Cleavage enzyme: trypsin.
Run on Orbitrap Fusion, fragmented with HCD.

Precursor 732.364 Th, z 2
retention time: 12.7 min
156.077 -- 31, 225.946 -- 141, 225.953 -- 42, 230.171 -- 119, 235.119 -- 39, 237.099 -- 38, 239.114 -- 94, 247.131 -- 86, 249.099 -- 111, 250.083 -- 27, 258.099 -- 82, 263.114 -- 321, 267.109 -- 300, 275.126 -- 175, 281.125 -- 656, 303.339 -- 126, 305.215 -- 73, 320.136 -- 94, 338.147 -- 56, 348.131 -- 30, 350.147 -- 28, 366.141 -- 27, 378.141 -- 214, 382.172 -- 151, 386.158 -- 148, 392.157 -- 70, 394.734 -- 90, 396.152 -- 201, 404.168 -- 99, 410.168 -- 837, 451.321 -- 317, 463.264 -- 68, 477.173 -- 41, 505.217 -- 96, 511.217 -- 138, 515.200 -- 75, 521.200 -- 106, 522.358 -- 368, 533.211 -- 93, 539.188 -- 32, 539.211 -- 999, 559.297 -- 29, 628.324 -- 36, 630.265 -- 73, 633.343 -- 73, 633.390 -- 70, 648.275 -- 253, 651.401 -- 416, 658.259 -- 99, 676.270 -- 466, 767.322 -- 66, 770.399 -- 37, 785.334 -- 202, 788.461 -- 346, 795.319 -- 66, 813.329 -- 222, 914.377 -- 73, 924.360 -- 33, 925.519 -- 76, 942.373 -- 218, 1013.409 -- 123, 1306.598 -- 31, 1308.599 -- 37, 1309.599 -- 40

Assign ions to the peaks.
internal-HE-CO 239.114; internal-HH-CO 247.131; internal-HE-H2O 249.099; b2-H2O 263.114; internal-HE 267.109; internal-HH 275.126; b2 281.125; cleaved tag 305.215; internal-HEA-H2O 320.136; internal-HEA 338.147; internal-HEE-H2O 378.141; a3 382.172; internal-EHH-H2O 386.158; b3-H2O 392.157; y4++ 394.734; internal-HEE 396.152; internal-EHH 404.168; b3 410.168; y1 451.321; y5++ 463.264; a4 511.217; b4-H2O 521.200; y2 522.358; internal-HEEH 533.211; b4 539.211; y3-H2O 633.390; a5 648.275; y3 651.401; b5-H2O 658.259; b5 676.270; a6 785.334; y4 788.461; b6-H2O 795.319; b6 813.329; a7 914.377; b7-H2O 924.360; y5 925.519; b7 942.373; b8 1013.409

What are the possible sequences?
  [Acetyl]-THEEHHEAK[TMTpro] 99%

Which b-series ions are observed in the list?
b2, b3, b4, b5, b6, b7 and b8.

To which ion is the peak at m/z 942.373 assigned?
mz=942.373; ion=b7; description=the first 7 residues (THEEHHE), charge 1+

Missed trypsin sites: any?
The peptide contains none.

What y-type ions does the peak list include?
y1, y2, y3, y4 and y5.